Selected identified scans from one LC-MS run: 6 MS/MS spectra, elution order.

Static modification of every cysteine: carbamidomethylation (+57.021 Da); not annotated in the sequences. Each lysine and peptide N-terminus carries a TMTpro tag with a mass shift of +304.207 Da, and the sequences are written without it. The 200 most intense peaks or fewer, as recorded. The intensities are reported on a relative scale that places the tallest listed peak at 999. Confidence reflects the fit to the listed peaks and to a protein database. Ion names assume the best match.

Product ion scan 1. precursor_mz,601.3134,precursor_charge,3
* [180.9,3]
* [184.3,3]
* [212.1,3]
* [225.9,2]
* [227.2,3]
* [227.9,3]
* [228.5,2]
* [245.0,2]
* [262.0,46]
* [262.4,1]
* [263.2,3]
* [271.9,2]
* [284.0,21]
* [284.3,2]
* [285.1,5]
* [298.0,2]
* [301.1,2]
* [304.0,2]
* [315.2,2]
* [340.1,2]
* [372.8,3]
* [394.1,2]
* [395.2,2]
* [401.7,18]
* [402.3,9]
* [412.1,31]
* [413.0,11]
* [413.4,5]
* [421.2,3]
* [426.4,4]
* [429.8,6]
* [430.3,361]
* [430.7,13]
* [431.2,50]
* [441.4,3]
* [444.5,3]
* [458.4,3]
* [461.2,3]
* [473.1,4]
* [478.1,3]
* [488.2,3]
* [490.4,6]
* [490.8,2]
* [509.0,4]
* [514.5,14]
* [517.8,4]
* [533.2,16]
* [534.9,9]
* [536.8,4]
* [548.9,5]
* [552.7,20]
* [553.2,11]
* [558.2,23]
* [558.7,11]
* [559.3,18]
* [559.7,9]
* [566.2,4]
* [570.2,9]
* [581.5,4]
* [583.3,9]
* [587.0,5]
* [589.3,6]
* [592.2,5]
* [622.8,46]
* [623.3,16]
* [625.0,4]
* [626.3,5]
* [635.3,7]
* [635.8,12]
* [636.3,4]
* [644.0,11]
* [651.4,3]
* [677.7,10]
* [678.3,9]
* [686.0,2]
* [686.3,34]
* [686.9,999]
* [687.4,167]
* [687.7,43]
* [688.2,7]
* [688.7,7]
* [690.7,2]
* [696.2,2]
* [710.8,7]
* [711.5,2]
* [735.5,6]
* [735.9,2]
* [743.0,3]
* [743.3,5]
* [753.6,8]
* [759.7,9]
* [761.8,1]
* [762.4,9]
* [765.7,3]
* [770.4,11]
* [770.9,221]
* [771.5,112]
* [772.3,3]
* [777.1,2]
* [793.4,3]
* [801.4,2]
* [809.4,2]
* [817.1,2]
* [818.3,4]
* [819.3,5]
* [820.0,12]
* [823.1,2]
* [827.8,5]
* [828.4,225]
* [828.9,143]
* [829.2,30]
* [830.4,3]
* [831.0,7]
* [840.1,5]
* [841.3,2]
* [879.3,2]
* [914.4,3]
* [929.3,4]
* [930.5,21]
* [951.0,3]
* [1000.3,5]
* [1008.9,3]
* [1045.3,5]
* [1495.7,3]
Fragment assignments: 262.0 is y2, 430.3 is y4, 558.2 is y5, 622.8 is b8^2, 686.9 is b9^2, 770.9 is b11^2, 828.4 is b12^2, 412.1 is y4-H2O, 413.0 is y4-H2O+i
Candidate: IDIRPDTEQPADQ
How sure: 99%

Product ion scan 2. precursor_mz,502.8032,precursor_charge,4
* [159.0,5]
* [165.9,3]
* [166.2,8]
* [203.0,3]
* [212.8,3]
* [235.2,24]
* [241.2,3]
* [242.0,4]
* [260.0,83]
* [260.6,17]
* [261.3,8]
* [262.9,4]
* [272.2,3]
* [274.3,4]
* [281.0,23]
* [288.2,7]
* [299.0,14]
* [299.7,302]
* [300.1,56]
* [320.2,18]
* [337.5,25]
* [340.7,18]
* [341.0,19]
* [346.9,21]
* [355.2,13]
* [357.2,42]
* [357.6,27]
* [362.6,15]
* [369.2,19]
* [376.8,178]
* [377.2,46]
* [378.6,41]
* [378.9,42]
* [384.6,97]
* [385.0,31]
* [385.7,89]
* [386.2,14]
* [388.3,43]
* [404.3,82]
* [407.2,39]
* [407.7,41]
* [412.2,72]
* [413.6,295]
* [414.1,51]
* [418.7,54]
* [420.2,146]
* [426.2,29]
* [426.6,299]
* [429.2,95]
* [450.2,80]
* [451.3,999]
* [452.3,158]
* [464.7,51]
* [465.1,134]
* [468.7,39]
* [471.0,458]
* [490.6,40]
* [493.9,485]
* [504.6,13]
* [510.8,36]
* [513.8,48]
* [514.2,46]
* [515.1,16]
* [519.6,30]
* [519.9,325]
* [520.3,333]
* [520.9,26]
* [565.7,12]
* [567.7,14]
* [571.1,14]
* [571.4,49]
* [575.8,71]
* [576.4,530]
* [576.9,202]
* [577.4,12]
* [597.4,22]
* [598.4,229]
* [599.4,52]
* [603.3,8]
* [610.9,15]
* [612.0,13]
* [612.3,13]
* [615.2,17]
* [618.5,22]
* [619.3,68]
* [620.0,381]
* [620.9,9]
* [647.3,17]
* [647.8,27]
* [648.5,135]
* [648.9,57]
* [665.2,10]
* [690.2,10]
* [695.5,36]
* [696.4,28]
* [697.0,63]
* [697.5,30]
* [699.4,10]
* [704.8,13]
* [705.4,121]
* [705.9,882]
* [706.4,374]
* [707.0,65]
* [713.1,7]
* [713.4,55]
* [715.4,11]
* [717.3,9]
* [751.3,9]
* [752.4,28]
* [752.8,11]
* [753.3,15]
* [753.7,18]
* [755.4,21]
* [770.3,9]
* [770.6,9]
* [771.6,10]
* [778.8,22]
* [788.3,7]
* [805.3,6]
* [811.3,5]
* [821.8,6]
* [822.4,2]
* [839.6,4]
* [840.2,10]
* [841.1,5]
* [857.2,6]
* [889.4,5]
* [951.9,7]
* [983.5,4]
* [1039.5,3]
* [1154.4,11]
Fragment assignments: 451.3 is y1, 598.4 is y2, 299.7 is y2^2, 713.4 is y3, 357.2 is y3^2, 429.2 is y5^2, 519.9 is b4^2, 576.4 is b5^2, 620.0 is b6^2, 648.5 is b7^2, 705.9 is b8^2, 695.5 is y3-H2O, 752.4 is y4-H2O, 420.2 is y5-H2O^2, 452.3 is y1+i, 599.4 is y2+i
Candidate: KVDSLSGDFK
How sure: 99%

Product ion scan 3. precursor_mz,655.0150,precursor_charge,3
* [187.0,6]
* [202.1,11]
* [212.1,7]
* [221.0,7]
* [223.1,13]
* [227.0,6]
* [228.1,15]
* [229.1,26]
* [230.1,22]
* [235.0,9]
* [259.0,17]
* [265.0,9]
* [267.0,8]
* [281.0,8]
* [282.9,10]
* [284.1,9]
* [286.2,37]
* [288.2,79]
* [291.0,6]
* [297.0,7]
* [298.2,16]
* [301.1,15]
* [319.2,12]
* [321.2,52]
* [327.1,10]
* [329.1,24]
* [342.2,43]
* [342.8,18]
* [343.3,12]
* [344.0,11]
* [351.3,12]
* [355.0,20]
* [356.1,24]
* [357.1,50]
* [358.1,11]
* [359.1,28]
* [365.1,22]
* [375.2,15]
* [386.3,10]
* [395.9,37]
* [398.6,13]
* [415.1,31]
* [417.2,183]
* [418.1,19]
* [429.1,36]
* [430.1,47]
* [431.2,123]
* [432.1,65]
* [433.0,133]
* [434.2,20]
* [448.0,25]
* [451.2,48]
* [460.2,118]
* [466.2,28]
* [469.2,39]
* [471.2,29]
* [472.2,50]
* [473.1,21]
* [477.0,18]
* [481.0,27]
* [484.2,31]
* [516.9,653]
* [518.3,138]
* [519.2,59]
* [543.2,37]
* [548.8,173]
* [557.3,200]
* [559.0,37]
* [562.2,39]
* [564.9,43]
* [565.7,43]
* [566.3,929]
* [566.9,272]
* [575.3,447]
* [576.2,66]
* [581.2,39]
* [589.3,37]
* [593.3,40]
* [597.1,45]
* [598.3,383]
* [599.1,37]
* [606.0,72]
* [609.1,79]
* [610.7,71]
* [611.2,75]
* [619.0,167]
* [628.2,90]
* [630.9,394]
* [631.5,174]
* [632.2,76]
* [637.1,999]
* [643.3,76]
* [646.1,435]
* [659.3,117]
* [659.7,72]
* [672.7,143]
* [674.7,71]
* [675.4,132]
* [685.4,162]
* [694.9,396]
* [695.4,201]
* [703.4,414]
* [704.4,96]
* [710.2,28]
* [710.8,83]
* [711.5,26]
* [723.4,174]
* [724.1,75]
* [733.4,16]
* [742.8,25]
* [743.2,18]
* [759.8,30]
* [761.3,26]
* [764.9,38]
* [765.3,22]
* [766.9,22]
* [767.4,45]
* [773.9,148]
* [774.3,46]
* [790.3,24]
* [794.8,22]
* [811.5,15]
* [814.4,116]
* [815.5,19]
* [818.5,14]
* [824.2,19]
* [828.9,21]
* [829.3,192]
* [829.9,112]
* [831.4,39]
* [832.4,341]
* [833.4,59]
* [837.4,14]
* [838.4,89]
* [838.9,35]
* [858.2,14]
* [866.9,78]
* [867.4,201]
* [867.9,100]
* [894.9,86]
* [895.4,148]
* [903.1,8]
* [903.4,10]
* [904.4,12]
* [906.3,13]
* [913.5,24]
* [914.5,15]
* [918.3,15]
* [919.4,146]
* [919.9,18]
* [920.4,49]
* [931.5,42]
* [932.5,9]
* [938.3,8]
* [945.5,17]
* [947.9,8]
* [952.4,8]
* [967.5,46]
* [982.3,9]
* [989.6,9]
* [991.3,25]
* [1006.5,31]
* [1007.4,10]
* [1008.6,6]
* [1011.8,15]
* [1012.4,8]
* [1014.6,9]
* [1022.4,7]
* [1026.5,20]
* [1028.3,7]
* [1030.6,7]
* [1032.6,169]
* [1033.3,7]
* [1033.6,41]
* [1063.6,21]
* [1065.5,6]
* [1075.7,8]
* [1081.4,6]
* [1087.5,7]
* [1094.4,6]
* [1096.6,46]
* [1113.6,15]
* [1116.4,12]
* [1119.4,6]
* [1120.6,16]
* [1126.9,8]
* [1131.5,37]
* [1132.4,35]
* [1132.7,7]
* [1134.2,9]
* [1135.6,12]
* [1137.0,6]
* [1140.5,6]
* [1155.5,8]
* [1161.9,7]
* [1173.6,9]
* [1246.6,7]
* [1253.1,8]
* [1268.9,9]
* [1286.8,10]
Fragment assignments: 417.2 is y3, 518.3 is y4, 575.3 is y5, 646.1 is y6, 703.4 is y7, 832.4 is y8, 931.5 is y9, 790.3 is b4, 919.4 is b5, 460.2 is b5^2, 1032.6 is b6, 516.9 is b6^2, 1131.5 is b7, 566.3 is b7^2, 630.9 is b8^2, 694.9 is b10^2, 723.4 is b11^2, 773.9 is b12^2, 838.4 is b13^2, 895.4 is b14^2, 685.4 is y7-H2O, 829.3 is b13-H2O^2, 557.3 is y5-H2O or b7-H2O^2, 659.3 is b3-H2O or b9^2, 418.1 is y3+i, 519.2 is y4+i, 576.2 is y5+i, 704.4 is y7+i, 833.4 is y8+i, 932.5 is y9+i
Candidate: EQDIELVEGAGTEIR
How sure: 99%

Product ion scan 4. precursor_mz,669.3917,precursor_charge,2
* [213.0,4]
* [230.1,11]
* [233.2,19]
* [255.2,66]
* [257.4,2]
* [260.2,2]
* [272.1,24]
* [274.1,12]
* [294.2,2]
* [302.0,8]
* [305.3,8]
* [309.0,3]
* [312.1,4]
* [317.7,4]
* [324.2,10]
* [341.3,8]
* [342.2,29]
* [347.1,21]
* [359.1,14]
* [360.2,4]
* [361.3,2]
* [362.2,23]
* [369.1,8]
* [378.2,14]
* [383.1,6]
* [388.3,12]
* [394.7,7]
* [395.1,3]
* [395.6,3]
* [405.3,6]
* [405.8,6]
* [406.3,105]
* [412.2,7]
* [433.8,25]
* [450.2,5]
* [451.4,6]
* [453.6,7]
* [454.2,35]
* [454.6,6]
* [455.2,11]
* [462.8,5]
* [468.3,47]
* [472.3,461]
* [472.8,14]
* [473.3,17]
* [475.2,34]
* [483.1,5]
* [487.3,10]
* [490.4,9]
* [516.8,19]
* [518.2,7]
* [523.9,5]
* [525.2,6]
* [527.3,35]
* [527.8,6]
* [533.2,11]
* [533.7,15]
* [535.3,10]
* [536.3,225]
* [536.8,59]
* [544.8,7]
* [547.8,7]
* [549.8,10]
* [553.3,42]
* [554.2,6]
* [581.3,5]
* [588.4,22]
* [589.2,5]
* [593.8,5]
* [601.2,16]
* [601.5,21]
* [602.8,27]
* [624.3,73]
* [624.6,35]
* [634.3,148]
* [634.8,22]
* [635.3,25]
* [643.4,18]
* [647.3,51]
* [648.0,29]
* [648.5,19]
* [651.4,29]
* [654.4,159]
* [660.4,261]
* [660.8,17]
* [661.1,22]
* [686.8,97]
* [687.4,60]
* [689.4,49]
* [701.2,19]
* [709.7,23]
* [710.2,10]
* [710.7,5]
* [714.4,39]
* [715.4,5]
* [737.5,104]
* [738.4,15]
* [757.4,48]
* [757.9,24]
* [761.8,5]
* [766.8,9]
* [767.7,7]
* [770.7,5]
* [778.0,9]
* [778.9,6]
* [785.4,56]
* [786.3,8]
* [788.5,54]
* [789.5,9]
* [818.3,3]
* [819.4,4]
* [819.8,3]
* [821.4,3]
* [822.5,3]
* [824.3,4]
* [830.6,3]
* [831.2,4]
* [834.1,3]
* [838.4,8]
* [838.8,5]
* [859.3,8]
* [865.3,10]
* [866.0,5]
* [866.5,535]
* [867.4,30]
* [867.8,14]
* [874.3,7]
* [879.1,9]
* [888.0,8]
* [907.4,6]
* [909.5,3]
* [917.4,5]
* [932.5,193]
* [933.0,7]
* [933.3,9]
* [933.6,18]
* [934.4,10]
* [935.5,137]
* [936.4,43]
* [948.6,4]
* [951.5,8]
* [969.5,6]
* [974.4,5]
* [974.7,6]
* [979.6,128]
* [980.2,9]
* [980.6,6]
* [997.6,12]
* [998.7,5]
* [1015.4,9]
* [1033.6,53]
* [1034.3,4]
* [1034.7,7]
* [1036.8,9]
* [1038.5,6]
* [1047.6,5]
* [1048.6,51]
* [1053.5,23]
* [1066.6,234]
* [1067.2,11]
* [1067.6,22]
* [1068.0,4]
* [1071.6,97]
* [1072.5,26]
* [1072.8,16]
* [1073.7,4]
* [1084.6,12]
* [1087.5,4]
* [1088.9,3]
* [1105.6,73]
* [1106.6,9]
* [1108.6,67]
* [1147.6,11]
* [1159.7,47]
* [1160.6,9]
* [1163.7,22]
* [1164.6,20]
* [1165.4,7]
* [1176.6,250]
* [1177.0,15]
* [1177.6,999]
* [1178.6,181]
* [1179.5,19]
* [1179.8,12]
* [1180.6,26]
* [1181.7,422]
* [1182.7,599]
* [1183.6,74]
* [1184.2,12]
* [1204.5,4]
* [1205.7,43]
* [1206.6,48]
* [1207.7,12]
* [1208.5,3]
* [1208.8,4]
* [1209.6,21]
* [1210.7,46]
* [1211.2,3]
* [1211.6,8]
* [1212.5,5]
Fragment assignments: 272.1 is y2, 472.3 is y4, 601.5 is y5, 714.4 is y6, 785.4 is y7, 932.5 is y8, 406.3 is b1, 553.3 is b2, 624.3 is b3, 737.5 is b4, 866.5 is b5, 979.6 is b6, 1066.6 is b7, 1163.7 is b8, 255.2 is y2-NH3, 342.2 is y3-NH3, 454.2 is y4-H2O, 536.3 is b2-NH3, 1048.6 is b7-H2O, 660.4 is parent-H2O^2, 554.2 is b2+i, 715.4 is y6+i, 738.4 is b4+i, 786.3 is y7+i, 867.4 is b5+i, 1164.6 is b8+i
Candidate: TFALELSPR
How sure: 99%

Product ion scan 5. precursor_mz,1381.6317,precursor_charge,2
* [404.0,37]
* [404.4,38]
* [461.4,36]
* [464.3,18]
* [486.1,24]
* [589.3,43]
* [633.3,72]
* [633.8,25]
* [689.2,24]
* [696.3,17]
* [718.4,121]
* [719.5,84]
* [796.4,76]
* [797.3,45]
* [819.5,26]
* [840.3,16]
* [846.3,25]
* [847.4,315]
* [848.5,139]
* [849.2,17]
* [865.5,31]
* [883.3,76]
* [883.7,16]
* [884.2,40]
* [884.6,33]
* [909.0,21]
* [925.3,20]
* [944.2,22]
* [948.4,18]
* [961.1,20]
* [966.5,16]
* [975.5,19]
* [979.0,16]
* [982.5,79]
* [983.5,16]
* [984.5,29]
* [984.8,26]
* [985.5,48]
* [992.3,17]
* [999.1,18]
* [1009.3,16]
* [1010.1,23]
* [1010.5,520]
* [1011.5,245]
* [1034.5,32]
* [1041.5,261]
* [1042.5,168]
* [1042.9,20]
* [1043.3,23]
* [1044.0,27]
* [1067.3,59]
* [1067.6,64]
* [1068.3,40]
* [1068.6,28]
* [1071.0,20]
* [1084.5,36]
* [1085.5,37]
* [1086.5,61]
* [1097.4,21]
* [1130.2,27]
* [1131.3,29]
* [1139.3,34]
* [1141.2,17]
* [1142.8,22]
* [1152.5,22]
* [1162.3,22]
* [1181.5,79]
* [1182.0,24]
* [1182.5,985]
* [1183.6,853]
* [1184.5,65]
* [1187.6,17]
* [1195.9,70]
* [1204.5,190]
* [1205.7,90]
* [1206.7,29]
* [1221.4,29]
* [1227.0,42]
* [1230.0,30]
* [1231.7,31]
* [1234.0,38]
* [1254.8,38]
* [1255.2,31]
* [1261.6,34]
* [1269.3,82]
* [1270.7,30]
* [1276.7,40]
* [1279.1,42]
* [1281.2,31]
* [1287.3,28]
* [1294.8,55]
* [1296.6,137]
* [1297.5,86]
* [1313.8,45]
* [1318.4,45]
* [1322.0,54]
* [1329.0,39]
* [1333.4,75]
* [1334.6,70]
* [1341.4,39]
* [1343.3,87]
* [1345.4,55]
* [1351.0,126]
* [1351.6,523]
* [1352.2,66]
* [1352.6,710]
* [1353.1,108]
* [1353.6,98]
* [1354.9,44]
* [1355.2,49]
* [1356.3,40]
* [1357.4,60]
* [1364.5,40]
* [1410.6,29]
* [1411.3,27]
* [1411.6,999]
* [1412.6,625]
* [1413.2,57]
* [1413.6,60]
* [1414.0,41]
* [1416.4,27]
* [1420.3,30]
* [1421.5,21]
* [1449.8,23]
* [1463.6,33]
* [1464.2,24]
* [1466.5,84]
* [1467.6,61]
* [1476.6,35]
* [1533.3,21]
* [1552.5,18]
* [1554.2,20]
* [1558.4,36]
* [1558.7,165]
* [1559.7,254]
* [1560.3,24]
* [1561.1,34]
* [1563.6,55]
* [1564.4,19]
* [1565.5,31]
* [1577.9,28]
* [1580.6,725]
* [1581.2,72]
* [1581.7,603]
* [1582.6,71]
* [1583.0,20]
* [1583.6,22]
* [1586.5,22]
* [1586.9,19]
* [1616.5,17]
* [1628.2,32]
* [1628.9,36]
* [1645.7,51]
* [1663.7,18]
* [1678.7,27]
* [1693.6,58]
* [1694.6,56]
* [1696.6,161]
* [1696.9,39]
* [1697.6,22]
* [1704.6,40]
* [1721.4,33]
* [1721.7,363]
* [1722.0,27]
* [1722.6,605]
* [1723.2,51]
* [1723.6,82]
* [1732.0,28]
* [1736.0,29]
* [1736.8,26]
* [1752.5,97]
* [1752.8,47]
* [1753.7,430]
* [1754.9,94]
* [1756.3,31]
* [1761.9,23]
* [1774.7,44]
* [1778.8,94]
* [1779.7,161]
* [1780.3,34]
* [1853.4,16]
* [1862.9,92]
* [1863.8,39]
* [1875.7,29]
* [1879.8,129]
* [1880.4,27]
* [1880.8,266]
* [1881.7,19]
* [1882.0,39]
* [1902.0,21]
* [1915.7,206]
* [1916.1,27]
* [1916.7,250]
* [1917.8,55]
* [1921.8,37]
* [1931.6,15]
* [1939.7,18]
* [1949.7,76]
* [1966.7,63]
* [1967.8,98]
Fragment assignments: 633.3 is y5, 796.4 is y6, 984.5 is y8, 1041.5 is y9, 1204.5 is y10, 1351.6 is y11, 1466.5 is y12, 1580.6 is y13, 1752.8 is y15, 1915.7 is y16, 589.3 is b3, 718.4 is b4, 847.4 is b5, 1010.5 is b6, 1182.5 is b8, 1296.6 is b9, 1411.6 is b10, 1558.7 is b11, 1721.7 is b12, 1778.8 is b13, 1879.8 is b14, 1563.6 is y13-NH3, 1678.7 is y14-NH3, 1862.9 is b14-NH3, 819.5 is a5, 982.5 is a6, 797.3 is y6+i, 1011.5 is b6+i, 1042.5 is y9+i, 1183.6 is b8+i, 1297.5 is b9+i, 1412.6 is b10+i, 1467.6 is y12+i, 1863.8 is b14-NH3+i
Candidate: VGQEEYGDNDFYGTSYFVDPR
How sure: 99%

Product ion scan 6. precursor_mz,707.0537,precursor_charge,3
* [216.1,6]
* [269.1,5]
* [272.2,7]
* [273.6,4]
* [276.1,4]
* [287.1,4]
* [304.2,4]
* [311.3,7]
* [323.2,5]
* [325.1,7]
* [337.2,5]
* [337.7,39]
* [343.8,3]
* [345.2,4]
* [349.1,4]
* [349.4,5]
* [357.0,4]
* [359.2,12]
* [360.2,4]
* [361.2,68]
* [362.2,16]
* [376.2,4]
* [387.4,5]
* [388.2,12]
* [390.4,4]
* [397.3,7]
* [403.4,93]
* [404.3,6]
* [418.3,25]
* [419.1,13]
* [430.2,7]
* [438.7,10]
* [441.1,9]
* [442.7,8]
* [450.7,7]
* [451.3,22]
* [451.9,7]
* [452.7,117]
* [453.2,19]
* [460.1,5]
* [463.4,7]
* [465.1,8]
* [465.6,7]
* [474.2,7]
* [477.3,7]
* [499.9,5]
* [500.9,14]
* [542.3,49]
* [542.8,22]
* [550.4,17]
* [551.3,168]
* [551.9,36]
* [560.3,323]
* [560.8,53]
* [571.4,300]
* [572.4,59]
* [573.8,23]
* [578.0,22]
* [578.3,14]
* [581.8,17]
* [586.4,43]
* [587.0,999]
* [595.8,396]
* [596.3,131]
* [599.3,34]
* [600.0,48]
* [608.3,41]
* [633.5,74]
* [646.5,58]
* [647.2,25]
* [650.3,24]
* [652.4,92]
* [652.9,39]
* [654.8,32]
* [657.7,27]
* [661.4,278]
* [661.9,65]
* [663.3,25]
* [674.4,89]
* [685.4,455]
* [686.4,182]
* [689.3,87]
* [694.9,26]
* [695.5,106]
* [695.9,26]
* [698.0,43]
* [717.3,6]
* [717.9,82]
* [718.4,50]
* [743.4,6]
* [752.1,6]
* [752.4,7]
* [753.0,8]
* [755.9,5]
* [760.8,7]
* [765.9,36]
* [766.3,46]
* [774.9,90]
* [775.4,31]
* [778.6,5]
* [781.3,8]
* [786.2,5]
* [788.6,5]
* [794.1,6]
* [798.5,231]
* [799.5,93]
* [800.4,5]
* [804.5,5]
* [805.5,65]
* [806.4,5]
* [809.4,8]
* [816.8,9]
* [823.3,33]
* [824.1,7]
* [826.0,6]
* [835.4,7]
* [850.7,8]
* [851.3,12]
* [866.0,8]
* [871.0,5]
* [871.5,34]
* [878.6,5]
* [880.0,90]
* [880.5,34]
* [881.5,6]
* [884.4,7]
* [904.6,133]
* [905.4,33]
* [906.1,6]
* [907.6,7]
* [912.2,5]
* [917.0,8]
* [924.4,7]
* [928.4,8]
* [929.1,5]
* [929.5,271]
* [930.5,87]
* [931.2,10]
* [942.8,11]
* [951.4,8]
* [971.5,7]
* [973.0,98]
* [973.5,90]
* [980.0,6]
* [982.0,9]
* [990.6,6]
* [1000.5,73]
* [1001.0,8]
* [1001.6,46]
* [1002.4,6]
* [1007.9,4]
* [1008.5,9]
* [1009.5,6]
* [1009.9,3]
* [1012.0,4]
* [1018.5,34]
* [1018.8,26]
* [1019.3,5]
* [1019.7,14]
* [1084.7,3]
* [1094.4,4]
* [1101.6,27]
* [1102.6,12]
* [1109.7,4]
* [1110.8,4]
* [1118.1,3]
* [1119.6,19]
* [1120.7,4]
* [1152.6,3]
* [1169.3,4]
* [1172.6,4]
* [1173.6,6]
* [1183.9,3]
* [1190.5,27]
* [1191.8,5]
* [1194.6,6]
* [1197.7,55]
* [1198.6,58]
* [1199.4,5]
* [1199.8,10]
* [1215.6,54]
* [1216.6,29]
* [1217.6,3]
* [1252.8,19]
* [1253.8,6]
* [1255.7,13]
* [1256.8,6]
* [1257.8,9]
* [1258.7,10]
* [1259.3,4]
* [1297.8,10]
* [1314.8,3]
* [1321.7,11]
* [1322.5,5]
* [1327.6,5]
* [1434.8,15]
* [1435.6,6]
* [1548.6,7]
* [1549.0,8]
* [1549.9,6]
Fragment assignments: 361.2 is y2, 571.4 is y4, 685.4 is y5, 798.5 is y6, 929.5 is y7, 1215.6 is y10, 608.3 is y10^2, 418.3 is b1, 674.4 is b3, 805.5 is b4, 403.4 is b4^2, 904.6 is b5, 452.7 is b5^2, 1018.5 is b6, 560.3 is b7^2, 1190.5 is b8, 595.8 is b8^2, 661.4 is b9^2, 717.9 is b10^2, 774.9 is b11^2, 880.0 is b13^2, 973.0 is b14^2, 542.3 is y9-H2O^2, 1197.7 is y10-H2O, 1198.6 is y10-NH3, 599.3 is y10-H2O^2, 587.0 is b8-H2O^2, 652.4 is b9-H2O^2, 646.5 is a3, 551.3 is y9^2 or b7-H2O^2, 362.2 is y2+i, 572.4 is y4+i, 686.4 is y5+i, 799.5 is y6+i, 806.4 is b4+i, 905.4 is b5+i, 930.5 is y7+i, 1216.6 is y10+i
Candidate: LQQMVNTAMLNPLWR
How sure: 99%

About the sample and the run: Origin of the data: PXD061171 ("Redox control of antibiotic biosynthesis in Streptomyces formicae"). This one is from Streptomyces formicae. Biomass from SFM agar (5 days, cellophane) lysed in SDS, chloroform/methanol precipitation, trypsin digestion in SDC, TMT16plex labelling, pooled, high-pH reversed-phase fractionation, LC-MS/MS on Orbitrap Eclipse. Conditions of this sample: material: whole-cell biomass; medium: SFM agar; time: 5 days growth. Digestion was done with trypsin. Instrument and fragmentation method: Orbitrap Eclipse, CID. Expect fragment mass errors of up to 0.5 m/z.